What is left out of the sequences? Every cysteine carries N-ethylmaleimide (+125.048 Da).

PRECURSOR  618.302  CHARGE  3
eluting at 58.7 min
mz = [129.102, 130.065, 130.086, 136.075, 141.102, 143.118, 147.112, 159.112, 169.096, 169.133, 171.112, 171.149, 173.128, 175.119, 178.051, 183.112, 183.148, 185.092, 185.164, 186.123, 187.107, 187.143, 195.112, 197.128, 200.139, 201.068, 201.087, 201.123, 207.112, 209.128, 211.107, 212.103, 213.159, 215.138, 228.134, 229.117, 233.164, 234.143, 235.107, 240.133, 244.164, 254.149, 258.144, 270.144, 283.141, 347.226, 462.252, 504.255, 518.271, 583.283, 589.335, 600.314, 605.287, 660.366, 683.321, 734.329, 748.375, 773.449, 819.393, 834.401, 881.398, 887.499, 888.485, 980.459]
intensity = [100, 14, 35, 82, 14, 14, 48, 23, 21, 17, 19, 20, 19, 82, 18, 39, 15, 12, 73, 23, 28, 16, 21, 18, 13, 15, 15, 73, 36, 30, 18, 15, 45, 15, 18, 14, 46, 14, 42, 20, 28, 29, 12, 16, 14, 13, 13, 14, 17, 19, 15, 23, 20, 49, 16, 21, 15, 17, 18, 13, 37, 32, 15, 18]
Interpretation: SVEVTAGSAAVFEAETER
Estimated confidence: 90%
Calculated monoisotopic mass: 1851.8850 Da
Share of listed intensity explained: 15%
Protein match: Myosin-binding protein C, cardiac-type (Mybpc3, P56741)
Position in protein: 18-35
Precursor neutral mass: 1851.884 Da
Peaks accounted for:
  175.119 y1
  881.398 y7
  187.107 b2
  159.112 a2
  734.329 y6
  169.096 b2-H2O
  605.287 y5
  980.459 y8

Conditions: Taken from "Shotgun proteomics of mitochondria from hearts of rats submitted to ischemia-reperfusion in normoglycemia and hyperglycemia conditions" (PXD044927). The sample originates from Rattus norvegicus. Study of how hyperglycemia affects heart sensitivity to ischemia-reperfusion. Isolated rat hearts were perfused ex vivo with normoglycemic or hyperglycemic Krebs-Henseleit buffer and submitted to ischemia-reperfusion, and cardiac mitochondria were analysed by label-free shotgun proteomics. Conditions of this sample: material: cardiac mitochondria; treatment: ex vivo ischemia-reperfusion; medium: hyperglycemic Krebs-Henseleit buffer. Enzyme used for proteolysis: trypsin. Instrument of acquisition: Q Exactive HF.